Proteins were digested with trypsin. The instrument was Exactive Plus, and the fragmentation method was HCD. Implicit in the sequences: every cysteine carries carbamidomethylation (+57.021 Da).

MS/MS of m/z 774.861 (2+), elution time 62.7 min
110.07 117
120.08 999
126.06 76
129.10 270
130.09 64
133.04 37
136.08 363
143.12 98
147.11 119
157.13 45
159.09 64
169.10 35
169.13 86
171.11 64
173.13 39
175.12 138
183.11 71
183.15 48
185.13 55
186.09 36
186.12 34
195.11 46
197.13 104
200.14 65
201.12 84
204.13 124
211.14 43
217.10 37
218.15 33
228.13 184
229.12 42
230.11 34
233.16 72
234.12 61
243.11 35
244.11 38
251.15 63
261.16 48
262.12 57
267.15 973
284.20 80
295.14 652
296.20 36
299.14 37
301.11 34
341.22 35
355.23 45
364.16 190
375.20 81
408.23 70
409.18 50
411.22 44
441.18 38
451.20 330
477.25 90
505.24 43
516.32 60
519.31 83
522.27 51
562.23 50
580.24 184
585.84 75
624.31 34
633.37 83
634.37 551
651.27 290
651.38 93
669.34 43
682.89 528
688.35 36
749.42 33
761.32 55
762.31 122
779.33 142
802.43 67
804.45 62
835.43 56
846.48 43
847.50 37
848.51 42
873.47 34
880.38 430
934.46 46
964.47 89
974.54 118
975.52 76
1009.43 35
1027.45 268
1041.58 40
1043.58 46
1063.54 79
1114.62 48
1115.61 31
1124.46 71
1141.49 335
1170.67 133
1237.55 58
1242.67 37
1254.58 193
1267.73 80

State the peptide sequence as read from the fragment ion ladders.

Precursor record: m/z 774.861 | charge 2+ | neutral mass 1547.707 Da.

The y ions, taken from the C-terminus, build up from water plus a proton (19.018):
y1 147.11: +128.09 = K
y2 204.13: +57.02 = G
y3 364.16: +160.03 = C(+57.02)
y4 451.20: +87.04 = S
y5 580.24: +129.04 = E
y6 651.27: +71.03 = A
y7 779.33: +128.06 = Q
y8 880.38: +101.05 = T
y9 1027.45: +147.07 = F
y10 1141.49: +114.04 = N
y11 1254.58: +113.09 = L/I
MH+ exceeds the last y ion by 294.13, corresponding to possibly F + F

b series, read from the N-terminus, starting from a proton (1.007):
b2 295.14: +294.13 = possibly F + F
b3 408.23: +113.09 = L/I
b4 522.27: +114.04 = N
b5 669.34: +147.07 = F

Together the steps give [294.13 Da]LNFTQAESCGK, with each open stretch written as its mass. L is written for L/I.

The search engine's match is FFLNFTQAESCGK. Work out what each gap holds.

294.13 = FF (calculated 294.137)
Whole peptide: calculated 1547.708 Da, measured 1547.707.

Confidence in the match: secure, 99%
Marked peaks: y1 at 147.11 | y2 at 204.13 | y3 at 364.16 | y4 at 451.20 | y5 at 580.24 | y6 at 651.27 | y7 at 779.33 | y8 at 880.38 | y9 at 1027.45 | y10 at 1141.49 | y11 at 1254.58 | b2 at 295.14 | b3 at 408.23 | b4 at 522.27 | b5 at 669.34 | y1-H2O at 129.10 | y1-NH3 at 130.09 | y2-H2O at 186.12 | y5-H2O at 562.23 | y7-H2O at 761.32 | y7-NH3 at 762.31 | y10-NH3 at 1124.46 | y11-NH3 at 1237.55 | a2 at 267.15 | internal-LN-CO at 200.14 | internal-LN at 228.13 | internal-TQ at 230.11 | internal-FL-CO at 233.16 | internal-NF-CO at 234.12 | internal-FL at 261.16 | internal-NF at 262.12 | imm F at 120.08 | imm C(cam) at 133.04